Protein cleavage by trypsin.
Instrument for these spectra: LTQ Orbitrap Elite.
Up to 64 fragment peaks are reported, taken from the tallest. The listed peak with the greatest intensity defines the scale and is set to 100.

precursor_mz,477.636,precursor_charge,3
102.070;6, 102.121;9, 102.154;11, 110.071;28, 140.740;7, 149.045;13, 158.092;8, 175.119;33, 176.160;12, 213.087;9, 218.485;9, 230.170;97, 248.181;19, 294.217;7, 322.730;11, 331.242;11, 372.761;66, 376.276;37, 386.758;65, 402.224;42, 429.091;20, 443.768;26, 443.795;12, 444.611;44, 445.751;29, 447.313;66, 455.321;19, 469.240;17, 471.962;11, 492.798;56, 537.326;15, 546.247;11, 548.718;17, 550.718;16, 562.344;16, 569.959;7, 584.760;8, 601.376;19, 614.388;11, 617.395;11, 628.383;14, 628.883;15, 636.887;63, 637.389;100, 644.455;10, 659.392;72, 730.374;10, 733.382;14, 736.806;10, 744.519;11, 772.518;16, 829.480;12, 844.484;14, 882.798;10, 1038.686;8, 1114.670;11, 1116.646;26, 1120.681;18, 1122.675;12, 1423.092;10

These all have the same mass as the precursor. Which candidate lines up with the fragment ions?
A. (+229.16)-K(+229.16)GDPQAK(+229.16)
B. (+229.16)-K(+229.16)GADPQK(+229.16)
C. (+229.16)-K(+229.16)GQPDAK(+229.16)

C.

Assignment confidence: 99%
Peak annotations: 230.170 [tag ion], 294.217 [b1(2+)], 322.730 [b2(2+)], 376.276 [y1], 386.758 [b3(2+)], 447.313 [y2], 471.962 [precursor-NH3(3+)], 492.798 [b5(2+)], 562.344 [y3], 644.455 [b2], 659.392 [y4], 744.519 [a3], 772.518 [b3], 844.484 [y6]